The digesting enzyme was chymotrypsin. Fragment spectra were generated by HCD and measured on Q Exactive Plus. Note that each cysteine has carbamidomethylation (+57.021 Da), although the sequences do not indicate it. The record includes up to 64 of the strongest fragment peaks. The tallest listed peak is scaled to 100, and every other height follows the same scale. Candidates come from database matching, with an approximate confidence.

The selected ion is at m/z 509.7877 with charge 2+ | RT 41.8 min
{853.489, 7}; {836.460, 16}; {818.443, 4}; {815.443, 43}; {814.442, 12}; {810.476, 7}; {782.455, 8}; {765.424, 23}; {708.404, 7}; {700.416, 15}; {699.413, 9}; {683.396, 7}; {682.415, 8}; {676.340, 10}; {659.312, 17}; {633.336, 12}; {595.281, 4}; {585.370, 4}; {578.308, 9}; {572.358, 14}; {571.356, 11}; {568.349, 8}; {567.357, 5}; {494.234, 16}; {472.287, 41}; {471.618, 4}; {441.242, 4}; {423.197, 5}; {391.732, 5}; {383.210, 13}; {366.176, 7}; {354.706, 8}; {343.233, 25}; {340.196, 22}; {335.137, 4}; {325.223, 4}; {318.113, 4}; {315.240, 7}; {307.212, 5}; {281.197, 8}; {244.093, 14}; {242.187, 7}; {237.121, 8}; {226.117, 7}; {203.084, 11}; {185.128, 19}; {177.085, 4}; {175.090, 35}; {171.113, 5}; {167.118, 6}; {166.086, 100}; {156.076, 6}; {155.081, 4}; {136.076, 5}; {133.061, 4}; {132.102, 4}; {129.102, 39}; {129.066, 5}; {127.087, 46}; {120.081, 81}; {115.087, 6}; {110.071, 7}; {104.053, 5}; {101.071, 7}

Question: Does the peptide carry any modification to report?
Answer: Yes, it is modified: citrullination on R7.

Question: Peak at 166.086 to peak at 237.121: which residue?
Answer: It works out to 71.035, which fits alanine (A) (residue mass 71.037).

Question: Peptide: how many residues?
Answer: It has 10 residues.

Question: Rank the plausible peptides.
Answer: KITPGAR[+0.9840]GAF
Confidence: very likely, 90%

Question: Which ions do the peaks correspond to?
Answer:
* 101.071 = internal GA-CO
* 120.081 = imm(F)
* 127.087 = internal PG-CO
* 129.066 = internal GA
* 155.081 = internal PG
* 166.086 = y1
* 226.117 = internal PGA
* 237.121 = y2
* 242.187 = b2
* 315.240 = a3
* 325.223 = b3-H2O
* 343.233 = b3
* 354.706 = b7-NH3++
* 383.210 = b8-NH3++
* 391.732 = b8++
* 568.349 = b6
* 659.312 = y7-NH3
* 676.340 = y7
* 708.404 = b7-NH3
* 765.424 = b8-NH3
* 782.455 = b8
* 836.460 = b9-NH3
* 853.489 = b9

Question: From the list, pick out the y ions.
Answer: y1, y2 and y7.

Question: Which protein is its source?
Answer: 2',3'-cyclic-nucleotide 3'-phosphodiesterase (CNP, P09543), residues 87 to 96.

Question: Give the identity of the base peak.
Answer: m/z 166.086, ion y1, the last residue (F), charge 1+.

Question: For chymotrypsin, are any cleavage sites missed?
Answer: No missed cleavages.